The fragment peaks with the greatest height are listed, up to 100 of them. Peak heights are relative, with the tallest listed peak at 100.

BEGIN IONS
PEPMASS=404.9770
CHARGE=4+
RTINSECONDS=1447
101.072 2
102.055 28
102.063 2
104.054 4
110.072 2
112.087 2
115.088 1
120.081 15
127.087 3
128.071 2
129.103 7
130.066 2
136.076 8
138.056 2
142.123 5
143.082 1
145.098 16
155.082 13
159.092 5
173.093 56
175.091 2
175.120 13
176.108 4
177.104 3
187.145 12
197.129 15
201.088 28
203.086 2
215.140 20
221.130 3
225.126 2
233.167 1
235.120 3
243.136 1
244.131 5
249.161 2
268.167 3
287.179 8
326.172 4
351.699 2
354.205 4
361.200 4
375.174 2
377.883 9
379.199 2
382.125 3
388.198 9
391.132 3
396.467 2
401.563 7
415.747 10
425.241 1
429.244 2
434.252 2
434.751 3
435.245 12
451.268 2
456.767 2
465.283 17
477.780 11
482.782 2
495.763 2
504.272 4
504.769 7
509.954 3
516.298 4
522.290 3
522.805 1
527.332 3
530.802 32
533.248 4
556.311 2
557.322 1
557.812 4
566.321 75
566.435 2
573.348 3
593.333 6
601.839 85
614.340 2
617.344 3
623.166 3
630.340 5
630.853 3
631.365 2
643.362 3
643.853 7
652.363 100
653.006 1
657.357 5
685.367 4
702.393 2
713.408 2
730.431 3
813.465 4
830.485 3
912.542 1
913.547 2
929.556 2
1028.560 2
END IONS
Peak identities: 102.06 (imm E); 104.05 (imm M); 112.09 (imm R-NH3); 115.09 (int. AA-CO); 143.08 (int. AA); 173.09 (a2); 175.09 (int. AM-CO); 175.12 (y1); 187.15 (int. IT-CO); 197.13 (int. IT-H2O); 201.09 (b2); 203.09 (int. AM); 215.14 (int. IT); 225.13 (int. EI-H2O); 243.14 (int. EI); 244.13 (int. TAA); 287.18 (y4++); 351.70 (y5++); 354.21 (y8+++); 375.17 (int. TAAM); 377.88 (y9+++); 401.56 (y10+++); 415.75 (y6++); 435.25 (y11+++); 456.77 (y7-NH3++); 465.28 (y7++); 522.29 (y8-NH3++); 527.33 (int. KELR); 530.80 (y8++); 557.81 (y9-NH3++); 566.32 (y9++); 573.35 (y4); 601.84 (y10++); 643.36 (y11-H2O++); 643.85 (y11-NH3++); 652.36 (y11++); 685.37 (y5-NH3); 702.39 (y5); 813.47 (y6-NH3); 830.49 (y6); 929.56 (y7)
Candidate: AEITAAMVKELRER
Certainty: 99%
Modified residues: none
Theoretical neutral mass: 1615.8716 Da
Mass error: +4.5 ppm
Share of listed intensity explained: 73%
Bonds covered: 10 of 13
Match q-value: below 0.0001
Neutral mass: 1615.879 Da

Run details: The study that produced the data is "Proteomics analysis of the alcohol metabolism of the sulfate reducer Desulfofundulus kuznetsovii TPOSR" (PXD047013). Organism(s): Desulfofundulus sp. TPOSR. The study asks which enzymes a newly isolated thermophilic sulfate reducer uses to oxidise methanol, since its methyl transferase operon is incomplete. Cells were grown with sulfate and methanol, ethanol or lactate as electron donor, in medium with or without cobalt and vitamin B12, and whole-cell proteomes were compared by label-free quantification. Proteins were subjected to digestion with trypsin. The peptide ions were fragmented by HCD; the mass spectrometer was Orbitrap Exploris 480.